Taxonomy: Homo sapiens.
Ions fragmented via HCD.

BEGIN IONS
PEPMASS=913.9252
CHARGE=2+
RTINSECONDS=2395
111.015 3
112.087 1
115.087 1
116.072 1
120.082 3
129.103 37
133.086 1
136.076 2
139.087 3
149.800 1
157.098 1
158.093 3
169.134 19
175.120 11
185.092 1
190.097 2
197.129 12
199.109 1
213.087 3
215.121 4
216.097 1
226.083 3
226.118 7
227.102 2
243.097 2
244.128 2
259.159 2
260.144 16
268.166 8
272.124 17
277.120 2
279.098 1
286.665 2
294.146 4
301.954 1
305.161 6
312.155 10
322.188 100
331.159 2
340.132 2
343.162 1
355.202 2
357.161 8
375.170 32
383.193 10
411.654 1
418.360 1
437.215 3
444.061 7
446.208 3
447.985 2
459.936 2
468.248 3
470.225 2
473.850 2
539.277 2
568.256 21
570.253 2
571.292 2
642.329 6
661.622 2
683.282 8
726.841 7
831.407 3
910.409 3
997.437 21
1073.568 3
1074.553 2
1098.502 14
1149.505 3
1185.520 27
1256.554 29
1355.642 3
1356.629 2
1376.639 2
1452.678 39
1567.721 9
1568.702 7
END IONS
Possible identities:
#1 MKDPVASTSNLDMDFR | 0.99
Chemical formula: C76H123N21O27S2; Cleavages seen: 13 of 15; Source protein: Phospholipid transfer protein (PLTP, P55058); Protein positions: 220-235; Organism: Homo sapiens; Residues whose order the peaks leave open: M1-K2, N10-L11
Fragment ions:
imm R-NH3: 112.087
imm F: 120.082
y1-NH3: 158.093
internal PV-CO: 169.134
y1: 175.120
internal DP-CO: 185.092
internal PV: 197.129
internal DP: 213.087
internal KD: 244.128
b2: 260.144
internal PVA: 268.166
y2-NH3: 305.161
internal DPV: 312.155
y2: 322.188
internal NLD: 343.162
b3-H2O: 357.161
b3: 375.170
internal DPVA: 383.193
y3: 437.215
y4: 568.256
b5: 571.292
b6: 642.329
y5: 683.282
y13^2: 726.841
y7: 910.409
y8: 997.437
y9: 1098.502
y10: 1185.520
y11: 1256.554
y12: 1355.642
y13: 1452.678
y14: 1567.721